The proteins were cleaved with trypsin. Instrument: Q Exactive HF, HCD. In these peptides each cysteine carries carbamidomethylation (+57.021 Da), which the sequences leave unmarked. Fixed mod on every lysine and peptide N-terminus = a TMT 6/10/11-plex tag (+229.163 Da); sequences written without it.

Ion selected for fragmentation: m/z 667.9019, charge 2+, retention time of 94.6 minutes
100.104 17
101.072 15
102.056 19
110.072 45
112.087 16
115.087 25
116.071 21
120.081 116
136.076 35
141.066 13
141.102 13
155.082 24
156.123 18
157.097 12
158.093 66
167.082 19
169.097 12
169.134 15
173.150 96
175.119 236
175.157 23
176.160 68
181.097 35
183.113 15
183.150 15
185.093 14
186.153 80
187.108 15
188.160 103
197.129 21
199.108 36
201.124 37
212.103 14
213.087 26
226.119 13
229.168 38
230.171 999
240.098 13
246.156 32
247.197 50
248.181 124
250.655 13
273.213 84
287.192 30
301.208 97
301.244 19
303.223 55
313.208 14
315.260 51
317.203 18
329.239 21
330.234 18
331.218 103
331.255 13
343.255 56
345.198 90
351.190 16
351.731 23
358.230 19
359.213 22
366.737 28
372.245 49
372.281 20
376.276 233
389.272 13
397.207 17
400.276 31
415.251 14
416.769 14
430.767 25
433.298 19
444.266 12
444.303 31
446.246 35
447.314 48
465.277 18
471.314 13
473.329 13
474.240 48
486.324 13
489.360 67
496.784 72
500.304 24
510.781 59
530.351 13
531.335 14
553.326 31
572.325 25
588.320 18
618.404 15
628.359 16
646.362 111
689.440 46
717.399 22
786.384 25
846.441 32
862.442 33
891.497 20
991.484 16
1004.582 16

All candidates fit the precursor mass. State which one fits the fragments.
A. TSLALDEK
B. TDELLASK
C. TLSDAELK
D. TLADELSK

The peptide is TLSDAELK (C). How many b and y ions match? 4 for A, 4 for B, 12 for C and 6 for D.

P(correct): 99%
Fragment ions: imm E at 102.056, intact tag at 230.171, a1 at 303.223, b1 at 331.218, y1 at 376.276, b2 at 444.303, y2 at 489.360, b3 at 531.335, y3 at 618.404, b4 at 646.362, y4 at 689.440, b5 at 717.399, b6 at 846.441, y6 at 891.497, y7 at 1004.582